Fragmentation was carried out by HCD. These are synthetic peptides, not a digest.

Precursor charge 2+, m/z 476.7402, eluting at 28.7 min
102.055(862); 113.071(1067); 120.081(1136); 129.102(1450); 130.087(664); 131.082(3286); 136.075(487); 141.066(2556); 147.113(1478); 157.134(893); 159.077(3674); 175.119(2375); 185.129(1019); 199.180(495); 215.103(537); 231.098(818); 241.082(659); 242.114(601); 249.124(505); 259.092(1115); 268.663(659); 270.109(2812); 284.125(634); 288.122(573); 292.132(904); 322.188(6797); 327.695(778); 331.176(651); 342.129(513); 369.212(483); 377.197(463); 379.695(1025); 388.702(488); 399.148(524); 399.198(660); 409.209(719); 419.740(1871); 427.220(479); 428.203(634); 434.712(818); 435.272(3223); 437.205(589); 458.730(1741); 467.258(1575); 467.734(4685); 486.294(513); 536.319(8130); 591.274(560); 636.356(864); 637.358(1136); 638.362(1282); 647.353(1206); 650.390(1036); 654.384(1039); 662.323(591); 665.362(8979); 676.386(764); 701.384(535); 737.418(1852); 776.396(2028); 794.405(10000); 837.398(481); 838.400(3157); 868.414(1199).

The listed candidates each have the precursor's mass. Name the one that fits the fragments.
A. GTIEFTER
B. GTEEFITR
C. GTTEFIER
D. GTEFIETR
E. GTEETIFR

(E)
The matched b and y ions number 3 for A, 7 for B, 3 for C, 5 for D and 9 for E.

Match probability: 99%
Ion assignments: [(102.055, "immonium E"), (120.081, "immonium F"), (131.082, "a2"), (141.066, "b2-H2O"), (159.077, "b2"), (175.119, "y1"), (231.098, "internal TE"), (241.082, "internal EE-H2O"), (259.092, "internal EE"), (268.663, "y4++"), (270.109, "b3-H2O"), (288.122, "b3"), (322.188, "y2"), (388.702, "y6-H2O++"), (399.148, "b4-H2O"), (435.272, "y3"), (467.734, "parent-H2O++"), (536.319, "y4"), (647.353, "y5-H2O"), (665.362, "y5"), (776.396, "y6-H2O"), (794.405, "y6")]